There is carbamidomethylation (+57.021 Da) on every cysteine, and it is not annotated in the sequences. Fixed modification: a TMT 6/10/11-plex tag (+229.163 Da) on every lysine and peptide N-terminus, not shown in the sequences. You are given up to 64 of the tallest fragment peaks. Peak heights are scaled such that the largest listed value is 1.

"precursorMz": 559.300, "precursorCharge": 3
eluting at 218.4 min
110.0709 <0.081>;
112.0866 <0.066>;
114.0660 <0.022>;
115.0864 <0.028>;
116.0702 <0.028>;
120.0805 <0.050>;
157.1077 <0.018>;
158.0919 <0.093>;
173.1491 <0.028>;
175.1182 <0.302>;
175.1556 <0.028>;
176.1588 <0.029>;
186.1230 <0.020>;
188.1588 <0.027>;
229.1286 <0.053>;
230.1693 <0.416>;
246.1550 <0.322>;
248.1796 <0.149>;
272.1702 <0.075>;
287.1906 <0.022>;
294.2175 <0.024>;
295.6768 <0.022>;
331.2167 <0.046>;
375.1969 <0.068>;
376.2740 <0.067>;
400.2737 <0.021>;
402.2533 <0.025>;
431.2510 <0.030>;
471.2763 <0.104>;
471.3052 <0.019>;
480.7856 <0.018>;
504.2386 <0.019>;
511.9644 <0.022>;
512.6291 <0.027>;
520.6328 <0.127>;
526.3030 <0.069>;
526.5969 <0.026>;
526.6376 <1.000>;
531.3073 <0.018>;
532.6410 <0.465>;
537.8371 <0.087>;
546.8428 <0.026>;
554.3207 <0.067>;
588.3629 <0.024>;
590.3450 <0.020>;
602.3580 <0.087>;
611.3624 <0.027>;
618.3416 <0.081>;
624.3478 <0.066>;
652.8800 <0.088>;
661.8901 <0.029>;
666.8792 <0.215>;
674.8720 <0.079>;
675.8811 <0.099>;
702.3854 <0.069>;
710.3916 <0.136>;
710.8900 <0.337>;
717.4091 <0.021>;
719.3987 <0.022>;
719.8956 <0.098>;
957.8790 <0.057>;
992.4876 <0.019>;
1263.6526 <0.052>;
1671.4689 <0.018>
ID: TAS[Phospho]FVKEEAR
Probability correct: 99%
Elemental formula: C65[13C]8H121N16[15N]2O24P; Theoretical neutral mass: 1674.8748 Da; Intensity explained: 55%; Bond coverage: 9 of 9; From protein: Voltage-gated Ca2+ channel, alpha subunit (CHLRE_17g720600v5, A0A2K3CQ96); Protein positions: 860-869; Protein's organism: Chlamydomonas reinhardtii; Precursor neutral mass: 1674.878 Da
Interpreted peaks: 175.1182 [y(1)] | 246.1550 [y(2)] | 375.1969 [y(3)] | 504.2386 [y(4)] | 431.2510 [y(5)++] | 480.7856 [y(6)++] | 554.3207 [y(7)++] | 331.2167 [b(1)] | 402.2533 [b(2)] | 157.1077 [y(1)-H2O] | 158.0919 [y(1)-NH3] | 229.1286 [y(2)-NH3] | 624.3478 [y(9)-H3PO4++] | 471.2763 [b(3)-H3PO4] | 618.3416 [b(4)-H3PO4] | 717.4091 [b(5)-H3PO4] | 537.8371 [b(6)-H3PO4++] | 602.3580 [b(7)-H3PO4++] | 666.8792 [b(8)-H3PO4++] | 526.6376 [prec-H3PO4+++] | 112.0866 [Imm-R-NH3] | 120.0805 [Imm-F] | 230.1693 [intact tag]

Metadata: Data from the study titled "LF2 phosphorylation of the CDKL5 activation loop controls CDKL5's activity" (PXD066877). Sample species: Chlamydomonas reinhardtii. Conditions of this sample: method: TMT 6-plex, Q Exactive Plus. Digest: trypsin. Fragmentation by HCD.